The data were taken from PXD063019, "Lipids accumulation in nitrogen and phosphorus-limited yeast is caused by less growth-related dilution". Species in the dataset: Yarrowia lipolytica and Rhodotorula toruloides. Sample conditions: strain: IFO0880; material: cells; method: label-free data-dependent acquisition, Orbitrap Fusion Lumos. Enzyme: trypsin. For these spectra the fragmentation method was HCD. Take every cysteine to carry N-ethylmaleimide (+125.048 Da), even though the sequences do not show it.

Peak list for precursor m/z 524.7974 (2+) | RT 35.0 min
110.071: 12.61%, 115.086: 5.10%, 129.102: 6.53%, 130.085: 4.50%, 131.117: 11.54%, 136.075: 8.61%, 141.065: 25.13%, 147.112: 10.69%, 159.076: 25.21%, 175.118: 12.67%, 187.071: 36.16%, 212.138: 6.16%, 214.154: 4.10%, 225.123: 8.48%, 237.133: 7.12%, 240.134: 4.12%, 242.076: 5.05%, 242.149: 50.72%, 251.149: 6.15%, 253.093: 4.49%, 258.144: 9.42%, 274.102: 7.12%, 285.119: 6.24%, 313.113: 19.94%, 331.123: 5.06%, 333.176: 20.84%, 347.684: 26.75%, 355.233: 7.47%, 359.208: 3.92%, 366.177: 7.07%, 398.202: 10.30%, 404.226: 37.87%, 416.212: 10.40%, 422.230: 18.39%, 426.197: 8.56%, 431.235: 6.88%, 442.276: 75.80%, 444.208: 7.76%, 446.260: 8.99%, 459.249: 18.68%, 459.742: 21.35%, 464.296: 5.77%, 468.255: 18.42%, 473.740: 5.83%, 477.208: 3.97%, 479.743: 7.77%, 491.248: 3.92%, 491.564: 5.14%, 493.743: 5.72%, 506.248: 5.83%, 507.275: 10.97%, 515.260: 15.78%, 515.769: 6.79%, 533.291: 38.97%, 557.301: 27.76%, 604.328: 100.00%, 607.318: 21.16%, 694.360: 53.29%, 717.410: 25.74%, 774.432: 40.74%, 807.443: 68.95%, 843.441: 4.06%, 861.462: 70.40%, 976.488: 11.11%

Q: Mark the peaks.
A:
| m/z | ion |
|---|---|
| 175.118 | y1 +R |
| 442.276 | y4 +PVA |
| 557.301 | y5 +D |
| 694.360 | y6 +H |
| 347.684 | y6++ |
| 807.443 | y7 +L |
| 404.226 | y7++ |
| 468.255 | y8++ +Q |
| 242.149 | b2 +IQ |
| 355.233 | b3 +L |
| 607.318 | b5 +HD |
| 459.249 | y8-H2O++ |
| 459.742 | y8-NH3++ |
| 225.123 | b2-NH3 |
| 214.154 | a2 |
| 251.149 | internal LH |
| 253.093 | internal HD |
| 366.177 | internal LHD |
| 110.071 | Imm-H |

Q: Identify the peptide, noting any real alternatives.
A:
1. IQLHDPVAR (confidence 99%)
Probable co-eluting peptide: ADSGLASIGEK/2 at m/z 524.27, with y1 147.112, b2 187.071, b3 274.102, b4 331.123, y3 333.176, b5 444.208, y4 446.260, y5 533.291, y6 604.328, y7 717.410, y8 774.432, y9 861.462, y10 976.488